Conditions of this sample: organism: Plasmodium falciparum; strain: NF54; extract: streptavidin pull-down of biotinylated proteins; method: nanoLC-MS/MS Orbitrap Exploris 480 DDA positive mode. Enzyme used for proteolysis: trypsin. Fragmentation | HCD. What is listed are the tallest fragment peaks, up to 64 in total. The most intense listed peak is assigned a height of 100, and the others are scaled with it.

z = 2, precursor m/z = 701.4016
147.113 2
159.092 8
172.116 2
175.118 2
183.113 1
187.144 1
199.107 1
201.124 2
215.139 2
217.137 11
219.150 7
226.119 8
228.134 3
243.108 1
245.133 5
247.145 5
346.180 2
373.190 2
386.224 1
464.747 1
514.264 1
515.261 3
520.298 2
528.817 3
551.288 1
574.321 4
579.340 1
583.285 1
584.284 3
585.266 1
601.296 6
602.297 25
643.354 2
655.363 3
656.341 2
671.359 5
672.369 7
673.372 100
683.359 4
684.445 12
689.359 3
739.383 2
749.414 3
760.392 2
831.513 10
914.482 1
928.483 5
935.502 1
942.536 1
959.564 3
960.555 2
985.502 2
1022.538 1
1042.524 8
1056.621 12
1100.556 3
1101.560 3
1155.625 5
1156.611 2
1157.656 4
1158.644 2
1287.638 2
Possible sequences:
1. MITPQFPLVVTR - 99%
PTMs: none
Calculated mass: 1400.7850 Da
Matched intensity: 23%
Bonds covered: 7 of 11
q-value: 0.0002
Peak labels: 175.118 is y1 | 217.137 is a2 | 245.133 is b2 | 346.180 is b3 | 373.190 is internal-PQF | 520.298 is y9-NH3++ | 528.817 is y9++ | 579.340 is y10++ | 684.445 is y6 | 831.513 is y7 | 928.483 is b8 | 942.536 is y8-NH3 | 959.564 is y8 | 1056.621 is y9 | 1157.656 is y10